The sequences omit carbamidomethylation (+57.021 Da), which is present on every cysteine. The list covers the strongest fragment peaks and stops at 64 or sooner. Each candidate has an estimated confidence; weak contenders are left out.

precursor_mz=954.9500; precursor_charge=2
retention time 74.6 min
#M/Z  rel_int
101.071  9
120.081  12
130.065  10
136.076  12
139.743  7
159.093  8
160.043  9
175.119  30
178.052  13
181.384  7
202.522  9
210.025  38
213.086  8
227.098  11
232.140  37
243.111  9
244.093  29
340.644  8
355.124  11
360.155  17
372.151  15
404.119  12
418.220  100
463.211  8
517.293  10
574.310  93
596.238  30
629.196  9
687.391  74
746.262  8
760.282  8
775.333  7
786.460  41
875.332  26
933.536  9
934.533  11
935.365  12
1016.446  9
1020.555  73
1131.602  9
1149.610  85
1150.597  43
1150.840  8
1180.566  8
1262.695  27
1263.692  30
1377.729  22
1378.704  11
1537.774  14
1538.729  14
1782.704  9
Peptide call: GANECDIESFVLGVWGR
Assignment confidence: almost certain, 99%
Modified residues: only the fixed ones; Monoisotopic mass: 1907.8836 Da; Protein's organism: Felis catus; Observed mass: 1907.885 Da; Order not shown by the fragments: G1-N3
Fragment assignments:
* 101.07 = a2
* 120.08 = immonium F
* 159.09 = immonium W
* 175.12 = y1
* 232.14 = y2
* 243.11 = b3
* 244.09 = int NE
* 355.12 = b4-NH3
* 372.15 = b4
* 418.22 = y3
* 517.29 = y4
* 574.31 = y5
* 629.20 = b6-H2O
* 687.39 = y6
* 760.28 = b7
* 786.46 = y7
* 933.54 = y8
* 1020.56 = y9
* 1131.60 = y10-H2O
* 1149.61 = y10
* 1262.70 = y11
* 1263.69 = y11 isotope
* 1377.73 = y12
* 1537.77 = y13

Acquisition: Derived from Felis catus. Sample details: strain: domestic short hair; material: kidney; health: AA amyloidosis with renal failure; setting: animal shelter. Proteins were subjected to digestion with trypsin. Tandem mass spectra were obtained on Q Exactive by means of HCD fragmentation.